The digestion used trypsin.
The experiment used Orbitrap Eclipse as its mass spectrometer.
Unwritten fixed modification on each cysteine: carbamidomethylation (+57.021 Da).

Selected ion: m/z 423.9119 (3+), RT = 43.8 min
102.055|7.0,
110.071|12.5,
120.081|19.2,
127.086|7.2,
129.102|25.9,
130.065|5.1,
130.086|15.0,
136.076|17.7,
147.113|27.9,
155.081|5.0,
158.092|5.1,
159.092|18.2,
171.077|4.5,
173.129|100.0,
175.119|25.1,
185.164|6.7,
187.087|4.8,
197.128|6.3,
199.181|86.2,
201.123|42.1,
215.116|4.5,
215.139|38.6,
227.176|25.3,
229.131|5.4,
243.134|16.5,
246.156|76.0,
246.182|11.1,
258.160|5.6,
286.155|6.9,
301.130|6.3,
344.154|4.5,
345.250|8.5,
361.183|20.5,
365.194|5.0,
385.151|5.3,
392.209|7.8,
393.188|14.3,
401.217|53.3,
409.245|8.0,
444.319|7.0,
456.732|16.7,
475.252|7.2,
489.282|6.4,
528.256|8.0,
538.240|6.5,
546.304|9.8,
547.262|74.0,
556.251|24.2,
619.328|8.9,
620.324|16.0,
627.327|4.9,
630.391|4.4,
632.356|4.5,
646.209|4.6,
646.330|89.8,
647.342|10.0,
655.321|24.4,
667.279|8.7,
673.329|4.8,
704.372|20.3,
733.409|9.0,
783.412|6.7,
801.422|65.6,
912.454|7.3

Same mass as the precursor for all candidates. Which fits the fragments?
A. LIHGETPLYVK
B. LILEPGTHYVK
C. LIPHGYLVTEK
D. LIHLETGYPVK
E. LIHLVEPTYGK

Option B, LILEPGTHYVK. Totals of matched b and y ions: 4 for A, 8 for B, 2 for C, 3 for D and 2 for E.

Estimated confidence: very high, 99%
Labelled peaks:
ion	m/z
imm(E)	102.06
imm(H)	110.07
y1-H2O	129.10
y1-NH3	130.09
imm(Y)	136.08
y1	147.11
a2	199.18
b2	227.18
y2	246.18
y7-H2O 2+	392.21
internal PGTH	393.19
y7 2+	401.22
y3	409.25
y8-H2O 2+	456.73
y4	546.30
internal PGTHY	556.25
internal PGTHYV	655.32
y6	704.37
y7-H2O	783.41
y7	801.42
y8-H2O	912.45